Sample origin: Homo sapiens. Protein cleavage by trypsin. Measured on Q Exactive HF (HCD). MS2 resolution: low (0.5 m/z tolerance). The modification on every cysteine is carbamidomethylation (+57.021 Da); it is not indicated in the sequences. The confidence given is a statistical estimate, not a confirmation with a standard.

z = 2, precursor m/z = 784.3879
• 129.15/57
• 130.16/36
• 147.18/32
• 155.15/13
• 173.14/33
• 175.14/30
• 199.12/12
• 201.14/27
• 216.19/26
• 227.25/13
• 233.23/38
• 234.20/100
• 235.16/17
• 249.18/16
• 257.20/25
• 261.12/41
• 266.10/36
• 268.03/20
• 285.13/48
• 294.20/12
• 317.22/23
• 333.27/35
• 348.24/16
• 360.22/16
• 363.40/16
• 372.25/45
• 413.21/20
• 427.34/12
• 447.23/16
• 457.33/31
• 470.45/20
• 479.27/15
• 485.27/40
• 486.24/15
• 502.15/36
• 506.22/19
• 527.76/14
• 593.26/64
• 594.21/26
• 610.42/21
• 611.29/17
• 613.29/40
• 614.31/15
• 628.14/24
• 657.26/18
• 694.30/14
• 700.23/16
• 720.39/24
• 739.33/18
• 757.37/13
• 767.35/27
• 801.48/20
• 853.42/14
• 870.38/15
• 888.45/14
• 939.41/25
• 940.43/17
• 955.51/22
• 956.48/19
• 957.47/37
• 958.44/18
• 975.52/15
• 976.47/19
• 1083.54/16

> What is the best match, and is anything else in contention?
{"SLFHQSTSSPYVSK": 0.99}

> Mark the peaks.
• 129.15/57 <y1-18>
• 130.16/36 <n/a>
• 147.18/32 <y1>
• 155.15/13 <n/a>
• 173.14/33 <a2>
• 175.14/30 <n/a>
• 199.12/12 <n/a>
• 201.14/27 <b2>
• 216.19/26 <y2-18>
• 227.25/13 <n/a>
• 233.23/38 <n/a>
• 234.20/100 <y2>
• 235.16/17 <n/a>
• 249.18/16 <n/a>
• 257.20/25 <n/a>
• 261.12/41 <n/a>
• 266.10/36 <n/a>
• 268.03/20 <n/a>
• 285.13/48 <n/a>
• 294.20/12 <n/a>
• 317.22/23 <n/a>
• 333.27/35 <y3>
• 348.24/16 <b3>
• 360.22/16 <n/a>
• 363.40/16 <n/a>
• 372.25/45 <n/a>
• 413.21/20 <n/a>
• 427.34/12 <n/a>
• 447.23/16 <n/a>
• 457.33/31 <n/a>
• 470.45/20 <n/a>
• 479.27/15 <y4-17>
• 485.27/40 <b4>
• 486.24/15 <b4 isotope>
• 502.15/36 <n/a>
• 506.22/19 <n/a>
• 527.76/14 <n/a>
• 593.26/64 <y5>
• 594.21/26 <y5 isotope>
• 610.42/21 <n/a>
• 611.29/17 <n/a>
• 613.29/40 <b5>
• 614.31/15 <b5 isotope>
• 628.14/24 <n/a>
• 657.26/18 <n/a>
• 694.30/14 <n/a>
• 700.23/16 <b6>
• 720.39/24 <n/a>
• 739.33/18 <n/a>
• 757.37/13 <n/a>
• 767.35/27 <y7>
• 801.48/20 <b7>
• 853.42/14 <n/a>
• 870.38/15 <b8-18>
• 888.45/14 <b8>
• 939.41/25 <n/a>
• 940.43/17 <n/a>
• 955.51/22 <y9>
• 956.48/19 <n/a>
• 957.47/37 <b9-18>
• 958.44/18 <n/a>
• 975.52/15 <b9>
• 976.47/19 <n/a>
• 1083.54/16 <y10>

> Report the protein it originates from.
Synaptotagmin-like protein 2 (SYTL2, Q9HCH5), residues 390 to 403.

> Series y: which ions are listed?
y1, y2, y3, y5, y7, y9 and y10.

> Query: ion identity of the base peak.
m/z 234.20, ion y2, the last 2 residues (SK), charge 1+.

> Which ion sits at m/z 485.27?
Peak at m/z 485.27, assigned b4: the first 4 residues (SLFH), charge 1+.